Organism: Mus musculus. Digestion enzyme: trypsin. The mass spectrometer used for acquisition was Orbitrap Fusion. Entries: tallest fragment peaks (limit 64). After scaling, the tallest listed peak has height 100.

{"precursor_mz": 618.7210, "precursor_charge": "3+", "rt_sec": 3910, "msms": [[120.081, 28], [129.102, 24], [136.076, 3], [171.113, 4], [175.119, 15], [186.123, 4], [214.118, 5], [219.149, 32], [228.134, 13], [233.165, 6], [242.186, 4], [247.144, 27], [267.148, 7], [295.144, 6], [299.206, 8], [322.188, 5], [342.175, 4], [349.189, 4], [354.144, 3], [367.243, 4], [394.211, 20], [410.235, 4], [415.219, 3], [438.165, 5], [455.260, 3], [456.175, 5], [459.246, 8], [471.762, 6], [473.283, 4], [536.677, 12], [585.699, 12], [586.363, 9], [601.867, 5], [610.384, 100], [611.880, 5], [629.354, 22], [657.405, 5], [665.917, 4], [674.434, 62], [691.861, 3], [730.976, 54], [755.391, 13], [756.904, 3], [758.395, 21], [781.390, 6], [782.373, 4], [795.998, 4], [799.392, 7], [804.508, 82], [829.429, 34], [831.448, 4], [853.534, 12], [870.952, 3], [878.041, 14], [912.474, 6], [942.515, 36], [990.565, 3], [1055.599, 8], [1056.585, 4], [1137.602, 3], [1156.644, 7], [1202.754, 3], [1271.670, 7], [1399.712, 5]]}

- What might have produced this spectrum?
  VFFLKPLRPVALAGAVR
Assignment confidence: almost certain
Competing matches: none

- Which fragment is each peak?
  610.384 y12(2+), 804.508 y15(2+), 674.434 y13(2+), 730.976 y14(2+), 219.149 a2, 120.081 imm F, 247.144 b2, 394.211 b3, 175.119 y1, 878.041 y16(2+), 585.699 y16(3+), 536.677 y15(3+), 586.363 y6, 267.148 int FF-28, 295.144 int FF, 601.867 y12-17(2+), 657.405 y7, 665.917 y13-17(2+), 473.283 y5, 242.186 int LK, 367.243 int PLR, 795.998 y15-17(2+)
Apparently also in the isolation window: IGGVQQDTILAEGLHFR/3 at m/z 618.67, with 171.113 b2, 228.134 b3, 322.188 y2, 455.260 b5, 459.246 y3, 629.354 y5, 758.395 y6, 799.392 b8, 829.429 y7, 912.474 b9, 942.515 y8, 1055.599 y9, 1156.644 y10, 1271.670 y11